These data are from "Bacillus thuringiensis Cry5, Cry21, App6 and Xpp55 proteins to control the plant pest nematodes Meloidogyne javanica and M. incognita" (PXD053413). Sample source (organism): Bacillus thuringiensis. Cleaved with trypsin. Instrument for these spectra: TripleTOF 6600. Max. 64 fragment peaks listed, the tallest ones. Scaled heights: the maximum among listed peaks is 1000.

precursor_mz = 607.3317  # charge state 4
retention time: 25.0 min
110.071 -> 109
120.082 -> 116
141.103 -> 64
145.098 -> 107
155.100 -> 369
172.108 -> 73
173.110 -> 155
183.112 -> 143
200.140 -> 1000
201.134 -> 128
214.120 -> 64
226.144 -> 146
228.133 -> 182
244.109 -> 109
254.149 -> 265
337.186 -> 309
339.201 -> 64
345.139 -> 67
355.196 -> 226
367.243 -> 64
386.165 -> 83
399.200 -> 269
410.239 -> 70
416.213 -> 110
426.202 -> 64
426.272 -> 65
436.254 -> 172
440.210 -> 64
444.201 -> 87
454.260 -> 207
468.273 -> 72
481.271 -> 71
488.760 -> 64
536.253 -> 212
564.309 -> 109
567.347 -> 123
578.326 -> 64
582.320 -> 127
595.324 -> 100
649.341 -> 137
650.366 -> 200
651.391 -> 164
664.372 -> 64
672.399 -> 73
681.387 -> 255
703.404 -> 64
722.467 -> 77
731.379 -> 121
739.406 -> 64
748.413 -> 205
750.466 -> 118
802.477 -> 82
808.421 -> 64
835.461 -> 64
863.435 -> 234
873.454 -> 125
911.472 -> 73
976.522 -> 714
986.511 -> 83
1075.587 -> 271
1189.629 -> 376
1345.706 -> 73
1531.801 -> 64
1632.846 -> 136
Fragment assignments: y3 +HDK 399.200; y4 +H 536.253; y5 +L 649.341; y6 +V 748.413; y7 +D 863.435; y8 +L 976.522; y8++ 488.760; y9 +V 1075.587; y10 +N 1189.629; y10++ 595.324; y12 +GV 1345.706; y14 +AD 1531.801; y15 +T 1632.846; y16++ +I 873.454; b2 +NI 228.133; b5 +PGV 481.271; b6 +T 582.320; b7 +V 681.387; y6-NH3 731.379; y15-NH3++ 808.421; b6-H2O 564.309; b7-NH3 664.372; a2 200.140; int(PGV) 254.149; int(TADG) 345.139; int(PGVT) 355.196; int(DGVN) 386.165; int(VNVL) 426.272; int(PGVTVI) 567.347; imm(H) 110.071
Suggested sequence: NIPGVTVITADGVNVLDVLHHDK - very high, 99%
Modifications: none | Chemical formula: C107H176N30O34 | Precursor error: +0.5 ppm | Explained intensity: 60% | Source protein: Large ribosomal subunit protein uL4 (rplD, Q6HPQ7) | Residues: 169-191 | Protein's organism: Bacillus thuringiensis | Neutral mass: 2425.298 Da | Stretches of unproven order: N1-I2, P3-V5, A10-D11, G12-V13, H21-K23